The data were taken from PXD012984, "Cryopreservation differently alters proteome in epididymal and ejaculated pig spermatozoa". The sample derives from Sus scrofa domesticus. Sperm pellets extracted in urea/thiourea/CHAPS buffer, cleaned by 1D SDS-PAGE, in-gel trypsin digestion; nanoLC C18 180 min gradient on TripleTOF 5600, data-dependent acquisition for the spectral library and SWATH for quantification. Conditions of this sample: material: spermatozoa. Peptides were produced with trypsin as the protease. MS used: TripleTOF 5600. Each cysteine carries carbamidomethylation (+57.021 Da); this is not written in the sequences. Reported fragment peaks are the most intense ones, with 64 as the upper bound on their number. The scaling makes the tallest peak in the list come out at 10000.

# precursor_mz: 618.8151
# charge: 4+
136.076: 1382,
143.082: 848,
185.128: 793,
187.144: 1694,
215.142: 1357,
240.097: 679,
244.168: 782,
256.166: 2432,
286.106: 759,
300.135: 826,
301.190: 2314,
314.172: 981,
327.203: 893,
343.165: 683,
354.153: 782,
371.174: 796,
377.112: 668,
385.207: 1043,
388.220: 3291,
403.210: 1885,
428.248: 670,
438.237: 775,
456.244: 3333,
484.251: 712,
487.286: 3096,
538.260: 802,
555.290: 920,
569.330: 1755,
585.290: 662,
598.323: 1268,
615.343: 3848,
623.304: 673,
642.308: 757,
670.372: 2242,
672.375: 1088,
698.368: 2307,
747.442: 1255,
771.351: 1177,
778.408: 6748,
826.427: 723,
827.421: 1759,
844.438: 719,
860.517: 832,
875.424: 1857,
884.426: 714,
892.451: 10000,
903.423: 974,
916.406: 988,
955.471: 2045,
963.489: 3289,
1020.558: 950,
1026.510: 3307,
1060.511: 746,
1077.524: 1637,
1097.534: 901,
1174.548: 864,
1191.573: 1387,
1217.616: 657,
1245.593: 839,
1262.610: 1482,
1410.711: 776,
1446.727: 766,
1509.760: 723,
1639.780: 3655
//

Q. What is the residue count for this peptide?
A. 24 residues.

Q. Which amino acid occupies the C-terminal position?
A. K, lysine.

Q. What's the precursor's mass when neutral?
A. 2471.231 Da, from (m/z − 1.00728) × 4.

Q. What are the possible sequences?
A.
  AALAELEEQAALANNANYQVSGPK [almost certain, 99%]

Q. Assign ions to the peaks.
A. y8+ = 892.45, y7+ = 778.41, y6+ = 615.34, b5+ = 456.24, b10+ = 1026.51, y4+ = 388.22, y9+ = 963.49, y5+ = 487.29, b3+ = 256.17, y3+ = 301.19, b7+ = 698.37, a7+ = 670.37, b9+ = 955.47, y8-NH3+ = 875.42, b8+ = 827.42, b6+ = 569.33, y10+ = 1077.52, y12+ = 1262.61, y11+ = 1191.57, Y immonium = 136.08, y6-NH3+ = 598.32, ALAE internal = 385.21, LAE internal = 314.17, b11+ = 1097.53, b4+ = 327.20, y11-NH3+ = 1174.55, b2+ = 143.08, y12-NH3+ = 1245.59, AL internal = 185.13, y2+ = 244.17, b5-H2O+ = 438.24, y14+ = 1446.73, y10-NH3+ = 1060.51, b15+ = 1509.76, y12-NH3++ = 623.30, a5+ = 428.25

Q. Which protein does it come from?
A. A-kinase anchoring protein 4 (AKAP4, A0A286ZWH7), residues 726 to 749.